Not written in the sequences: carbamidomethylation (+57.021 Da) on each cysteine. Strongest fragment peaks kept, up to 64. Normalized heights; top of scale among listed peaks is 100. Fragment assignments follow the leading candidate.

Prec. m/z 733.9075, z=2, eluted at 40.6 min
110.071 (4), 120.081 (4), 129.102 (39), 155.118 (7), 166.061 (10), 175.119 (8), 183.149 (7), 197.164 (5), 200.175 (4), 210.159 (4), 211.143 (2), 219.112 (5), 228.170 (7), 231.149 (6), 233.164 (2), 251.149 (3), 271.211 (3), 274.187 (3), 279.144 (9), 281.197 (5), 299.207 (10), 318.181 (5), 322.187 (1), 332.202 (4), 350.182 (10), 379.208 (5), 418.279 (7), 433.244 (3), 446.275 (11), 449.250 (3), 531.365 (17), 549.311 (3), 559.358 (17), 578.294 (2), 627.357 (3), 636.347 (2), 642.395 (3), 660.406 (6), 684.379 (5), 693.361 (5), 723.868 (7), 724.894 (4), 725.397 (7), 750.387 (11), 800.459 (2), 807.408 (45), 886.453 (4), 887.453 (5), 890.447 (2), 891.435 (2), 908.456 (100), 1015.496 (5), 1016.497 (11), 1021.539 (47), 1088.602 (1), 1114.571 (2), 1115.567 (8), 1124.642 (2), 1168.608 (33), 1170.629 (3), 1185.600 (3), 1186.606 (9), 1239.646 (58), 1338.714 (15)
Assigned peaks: y1 at 175.119, y2 at 322.187, y3 at 379.208, y5 at 549.311, y6 at 636.347, y7 at 693.361, y8 at 750.387, y9 at 807.408, y10 at 908.456, y11 at 1021.539, y12 at 1168.608, y13 at 1239.646, y14 at 1338.714, b2 at 228.170, b3 at 299.207, b4 at 446.275, b5 at 559.358, b6 at 660.406, b12 at 1088.602, y10-H2O at 890.447, y10-NH3 at 891.435, b2-H2O at 210.159, b2-NH3 at 211.143, b3-H2O at 281.197, b6-H2O at 642.395, a2 at 200.175, a3 at 271.211, a4 at 418.279, a5 at 531.365, precursor-NH3^2 at 725.397, int. AF at 219.112, int. VAF at 318.181, int. AFIT at 433.244, Imm-F at 120.081
Putative peptide: KVAFITGGGSGIGFR
Estimated probability: 99%
Mods: none | Precursor error: -2.5 ppm | Taxon: Homo sapiens | Residues whose order the peaks leave open: G11-I12

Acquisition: Sample: Homo sapiens. Fragmentation = HCD.